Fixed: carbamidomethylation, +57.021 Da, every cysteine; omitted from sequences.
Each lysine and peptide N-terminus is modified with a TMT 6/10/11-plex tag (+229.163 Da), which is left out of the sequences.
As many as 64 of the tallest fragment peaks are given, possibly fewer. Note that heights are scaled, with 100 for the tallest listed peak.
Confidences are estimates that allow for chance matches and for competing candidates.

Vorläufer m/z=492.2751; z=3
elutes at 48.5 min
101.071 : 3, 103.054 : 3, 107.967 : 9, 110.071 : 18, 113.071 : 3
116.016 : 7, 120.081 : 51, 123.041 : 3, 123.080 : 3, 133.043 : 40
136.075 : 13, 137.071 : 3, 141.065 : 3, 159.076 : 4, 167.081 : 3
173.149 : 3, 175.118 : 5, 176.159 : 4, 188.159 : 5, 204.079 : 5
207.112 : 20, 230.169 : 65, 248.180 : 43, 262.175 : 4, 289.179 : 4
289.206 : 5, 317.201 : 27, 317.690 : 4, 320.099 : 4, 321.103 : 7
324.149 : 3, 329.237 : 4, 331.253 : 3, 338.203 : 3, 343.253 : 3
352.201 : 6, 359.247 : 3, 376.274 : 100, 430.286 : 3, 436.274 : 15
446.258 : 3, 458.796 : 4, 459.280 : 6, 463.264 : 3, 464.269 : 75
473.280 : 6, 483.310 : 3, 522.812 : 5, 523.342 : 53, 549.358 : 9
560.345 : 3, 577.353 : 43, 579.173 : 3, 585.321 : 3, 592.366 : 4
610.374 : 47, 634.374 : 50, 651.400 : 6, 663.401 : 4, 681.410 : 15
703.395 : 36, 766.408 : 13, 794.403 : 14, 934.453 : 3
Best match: SFLGCASFK (almost certain)
Chemical formula: C62[13C]8H109N13[15N]2O17S
Calculated mass: 1473.8056 Da
Precursor error: -1.4 ppm
Intensity explained: 71%
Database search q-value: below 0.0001
Protein's organism: Mus musculus
Identified fragments: 120.081 -> immonium F | 133.043 -> immonium C(cam) | 141.065 -> int AS-H2O | 159.076 -> int AS | 230.169 -> cleaved tag | 262.175 -> y2++ | 289.206 -> a1 | 317.201 -> b1 | 359.247 -> y1-NH3 | 376.274 -> y1 | 436.274 -> a2 | 446.258 -> b2-H2O | 464.269 -> b2 | 523.342 -> y2 | 549.358 -> a3 | 577.353 -> b3 | 592.366 -> y3-H2O | 610.374 -> y3 | 634.374 -> b4 | 663.401 -> y4-H2O | 681.410 -> y4 | 766.408 -> a5 | 794.403 -> b5 | 934.453 -> b7-H2O

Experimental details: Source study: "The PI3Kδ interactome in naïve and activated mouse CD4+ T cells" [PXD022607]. Organism: Mus musculus. The peptides result from digestion with trypsin. Instrument: Q Exactive Plus; fragmentation: HCD.